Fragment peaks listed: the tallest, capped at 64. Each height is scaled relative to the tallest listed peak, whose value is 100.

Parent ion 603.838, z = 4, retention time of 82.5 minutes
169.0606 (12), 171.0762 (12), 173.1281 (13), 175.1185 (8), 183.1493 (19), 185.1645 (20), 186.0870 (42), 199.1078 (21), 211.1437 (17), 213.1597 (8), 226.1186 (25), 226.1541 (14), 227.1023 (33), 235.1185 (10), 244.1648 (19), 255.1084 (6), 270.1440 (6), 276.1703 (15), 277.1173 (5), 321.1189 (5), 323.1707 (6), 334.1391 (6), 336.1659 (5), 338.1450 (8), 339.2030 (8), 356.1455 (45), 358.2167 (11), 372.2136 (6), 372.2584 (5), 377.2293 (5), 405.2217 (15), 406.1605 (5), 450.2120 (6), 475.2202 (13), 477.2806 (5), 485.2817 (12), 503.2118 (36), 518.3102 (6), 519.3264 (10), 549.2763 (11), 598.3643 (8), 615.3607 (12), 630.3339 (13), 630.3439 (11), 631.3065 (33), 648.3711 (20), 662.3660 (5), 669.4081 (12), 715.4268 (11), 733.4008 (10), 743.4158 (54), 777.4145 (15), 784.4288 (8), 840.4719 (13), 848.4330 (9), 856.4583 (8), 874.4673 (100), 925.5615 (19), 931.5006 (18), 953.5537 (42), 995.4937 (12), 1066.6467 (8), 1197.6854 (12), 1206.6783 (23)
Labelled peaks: 244.1648 y2 +PK; 372.2584 y3 +K; 519.3264 y4 +F; 648.3711 y5 +E; 777.4145 y6 +E; 874.4673 y7 +P; 1197.6854 y10 +PII; 186.0870 b2 +NA; 226.1541 y2-H2O; 856.4583 y7-H2O; 169.0606 b2-NH3; 255.1084 b3-H2O; 339.2030 int(PQL); 356.1455 int(PEE); 405.2217 int(LPHG); 406.1605 int(EEF); 503.2118 int(PEEF); 615.3607 int(PHGLPI); 630.3339 int(PQLPHG); 631.3065 int(PEEFK)
Peptide call: NASTVPQLPHGLPIIPEEFKPK (0.90)
PTMs: none
Theoretical neutral mass: 2411.3213 Da
Explained intensity: 43%
Bond coverage: 8 of 21
Source protein: Ribosomal RNA small subunit methyltransferase H (rsmH, A0A0B6AEB4)
Observed mass: 2411.323 Da
Order not shown by the fragments: N1-A2, S3-L12, P13-I15, P21-K22

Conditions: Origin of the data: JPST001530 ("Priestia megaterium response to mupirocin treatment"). Taxon: Priestia megaterium NBRC 15308 = ATCC 14581. Sample details: strain: NBRC 15308 (ATCC 14581). Protein cleavage by trypsin. Acquired on Q Exactive.